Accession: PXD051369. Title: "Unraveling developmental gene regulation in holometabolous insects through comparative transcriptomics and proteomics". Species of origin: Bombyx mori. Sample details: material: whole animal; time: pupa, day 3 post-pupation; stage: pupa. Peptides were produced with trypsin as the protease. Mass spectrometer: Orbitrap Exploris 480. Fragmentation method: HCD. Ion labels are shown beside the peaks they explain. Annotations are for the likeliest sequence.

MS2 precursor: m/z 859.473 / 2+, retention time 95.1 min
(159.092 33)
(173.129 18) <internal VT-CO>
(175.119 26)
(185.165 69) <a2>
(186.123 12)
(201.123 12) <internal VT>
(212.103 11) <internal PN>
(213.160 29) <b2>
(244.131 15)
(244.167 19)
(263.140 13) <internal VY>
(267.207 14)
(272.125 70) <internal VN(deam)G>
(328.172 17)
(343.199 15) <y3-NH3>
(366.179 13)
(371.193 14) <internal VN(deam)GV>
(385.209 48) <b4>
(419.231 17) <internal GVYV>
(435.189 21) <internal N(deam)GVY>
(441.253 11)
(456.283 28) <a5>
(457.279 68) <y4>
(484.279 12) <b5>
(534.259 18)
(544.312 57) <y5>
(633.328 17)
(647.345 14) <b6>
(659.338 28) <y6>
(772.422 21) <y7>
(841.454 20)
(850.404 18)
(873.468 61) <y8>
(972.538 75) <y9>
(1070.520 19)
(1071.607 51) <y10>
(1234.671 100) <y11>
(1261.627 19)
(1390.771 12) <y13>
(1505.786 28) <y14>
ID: LVN(deam)GVYVVTLDSPNVK
Certainty: 99%
Other candidates: none close
Modifications: deamidation on N3; Chemical formula: C78H128N18O25; Species: Bombyx mori; Precursor neutral mass: 1716.931 Da